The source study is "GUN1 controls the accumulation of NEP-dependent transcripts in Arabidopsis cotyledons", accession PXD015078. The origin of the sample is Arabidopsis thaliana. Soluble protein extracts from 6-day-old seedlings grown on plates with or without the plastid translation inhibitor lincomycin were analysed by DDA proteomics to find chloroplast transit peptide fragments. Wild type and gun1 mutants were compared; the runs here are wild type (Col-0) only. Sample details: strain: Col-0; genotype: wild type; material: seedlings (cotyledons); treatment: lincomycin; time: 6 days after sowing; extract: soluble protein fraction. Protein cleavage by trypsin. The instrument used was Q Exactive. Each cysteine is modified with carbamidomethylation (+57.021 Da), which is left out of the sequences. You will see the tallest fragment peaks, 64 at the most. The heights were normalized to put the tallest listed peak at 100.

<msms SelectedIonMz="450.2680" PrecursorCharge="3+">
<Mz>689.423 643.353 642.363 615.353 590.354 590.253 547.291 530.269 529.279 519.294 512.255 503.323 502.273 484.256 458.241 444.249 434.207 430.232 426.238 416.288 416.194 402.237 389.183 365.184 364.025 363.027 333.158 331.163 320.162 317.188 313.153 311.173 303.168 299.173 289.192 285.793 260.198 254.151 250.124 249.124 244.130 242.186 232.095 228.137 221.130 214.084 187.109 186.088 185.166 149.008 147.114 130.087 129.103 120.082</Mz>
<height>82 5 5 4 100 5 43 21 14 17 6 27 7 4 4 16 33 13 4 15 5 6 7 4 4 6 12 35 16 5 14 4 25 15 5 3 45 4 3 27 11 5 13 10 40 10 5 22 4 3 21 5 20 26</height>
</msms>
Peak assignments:
imm. F: 120.082
y1-H2O: 129.103
y1-NH3: 130.087
y1: 147.114
int(AN): 186.088
int(VS): 187.109
int(SSG-H2O): 214.084
a2: 221.130
int(NL): 228.137
int(SSG): 232.095
y2-H2O: 242.186
int(SGV): 244.130
b2: 249.124
y2: 260.198
int(ANL): 299.173
b3: 320.162
int(VSSG): 331.163
int(FAN): 333.158
b4-H2O: 416.194
y4: 416.288
b4: 434.207
y5: 503.323
a5: 519.294
b5-H2O: 529.279
b5-NH3: 530.269
b5: 547.291
y6: 590.354
b6-H2O: 642.363
b6-NH3: 643.353
y7: 689.423
First choice: TFANLLVSSGVLK
ID confidence: 70%
Alternative assignments: TFANLLVSSGVIK (prob. 25%)
Mass alone cannot separate the I and L versions.
Neutral mass: 1347.782 Da